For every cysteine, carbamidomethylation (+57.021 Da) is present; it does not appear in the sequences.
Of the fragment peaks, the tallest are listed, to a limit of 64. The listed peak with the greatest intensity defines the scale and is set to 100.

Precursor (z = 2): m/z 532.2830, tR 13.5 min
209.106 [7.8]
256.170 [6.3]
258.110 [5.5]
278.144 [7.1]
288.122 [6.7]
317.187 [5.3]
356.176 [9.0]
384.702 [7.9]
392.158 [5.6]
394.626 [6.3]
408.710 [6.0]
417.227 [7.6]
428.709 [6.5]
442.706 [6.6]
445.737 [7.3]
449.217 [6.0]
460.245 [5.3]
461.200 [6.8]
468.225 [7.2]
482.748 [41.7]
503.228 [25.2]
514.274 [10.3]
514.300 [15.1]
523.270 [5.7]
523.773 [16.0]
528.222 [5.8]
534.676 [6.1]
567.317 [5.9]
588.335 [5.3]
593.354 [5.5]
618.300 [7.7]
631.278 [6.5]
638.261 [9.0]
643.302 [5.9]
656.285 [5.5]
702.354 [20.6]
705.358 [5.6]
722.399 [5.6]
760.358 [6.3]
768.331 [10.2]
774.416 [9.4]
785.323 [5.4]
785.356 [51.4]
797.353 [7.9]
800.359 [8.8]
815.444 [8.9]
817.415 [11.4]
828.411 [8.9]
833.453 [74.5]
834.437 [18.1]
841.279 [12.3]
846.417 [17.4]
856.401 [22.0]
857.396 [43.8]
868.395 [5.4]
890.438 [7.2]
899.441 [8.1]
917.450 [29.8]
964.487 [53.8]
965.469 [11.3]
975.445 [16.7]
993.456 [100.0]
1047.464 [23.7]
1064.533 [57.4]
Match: VMSLRDGSAK
How sure: near certain
Modified residues: none | Formula: C43H78N14O15S | Error: +2.1 ppm | Matched intensity: 31% | Cleavages seen: 5 of 9 | Residues whose order the peaks leave open: S3-D6, G7-S8
Matched peaks: 408.710 = y8-NH3++, 417.227 = y8++, 482.748 = y9++, 523.270 = precursor-H2O++, 523.773 = precursor-NH3++, 702.354 = b6, 815.444 = y8-H2O, 828.411 = b8-H2O, 833.453 = y8, 846.417 = b8, 899.441 = b9-H2O, 917.450 = b9, 964.487 = y9

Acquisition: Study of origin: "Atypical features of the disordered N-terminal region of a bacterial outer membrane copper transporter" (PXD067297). The material is from Caulobacter vibrioides NA1000. Sample conditions: strain: NA1000; medium: PYE. Cleaved with trypsin. The experiment used timsTOF Pro as its mass spectrometer.